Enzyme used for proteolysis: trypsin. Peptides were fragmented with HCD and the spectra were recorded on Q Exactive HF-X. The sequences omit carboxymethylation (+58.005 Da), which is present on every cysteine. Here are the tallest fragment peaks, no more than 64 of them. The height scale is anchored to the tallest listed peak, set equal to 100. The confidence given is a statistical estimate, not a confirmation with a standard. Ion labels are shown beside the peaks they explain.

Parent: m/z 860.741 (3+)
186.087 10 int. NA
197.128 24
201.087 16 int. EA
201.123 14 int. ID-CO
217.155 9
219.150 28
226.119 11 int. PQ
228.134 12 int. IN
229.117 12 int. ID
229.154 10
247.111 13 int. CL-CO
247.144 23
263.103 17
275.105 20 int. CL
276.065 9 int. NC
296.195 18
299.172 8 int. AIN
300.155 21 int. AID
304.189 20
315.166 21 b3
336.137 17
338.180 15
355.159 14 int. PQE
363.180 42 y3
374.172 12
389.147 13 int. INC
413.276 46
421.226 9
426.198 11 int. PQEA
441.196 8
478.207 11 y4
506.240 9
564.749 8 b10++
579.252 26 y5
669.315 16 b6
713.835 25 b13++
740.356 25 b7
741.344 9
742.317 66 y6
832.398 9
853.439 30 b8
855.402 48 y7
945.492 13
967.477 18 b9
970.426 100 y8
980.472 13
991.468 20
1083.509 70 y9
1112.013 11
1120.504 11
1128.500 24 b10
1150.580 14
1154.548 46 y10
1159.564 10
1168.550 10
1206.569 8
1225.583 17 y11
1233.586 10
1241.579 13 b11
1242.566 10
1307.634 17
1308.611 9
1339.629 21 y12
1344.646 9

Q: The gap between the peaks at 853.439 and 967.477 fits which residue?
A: Gap of 114.038 observed, consistent with residue mass 114.043 for asparagine (N).

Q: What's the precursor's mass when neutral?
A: It comes to 2579.201 Da, via (m/z − 1.00728) × 3.

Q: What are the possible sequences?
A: KADPQEAINCLNAAIDIYTDMGR (99%)

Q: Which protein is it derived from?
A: Beta-soluble NSF attachment protein (Napb, P28663, Mus musculus), residues 94 to 116 (other genes whose proteins hold it: 1).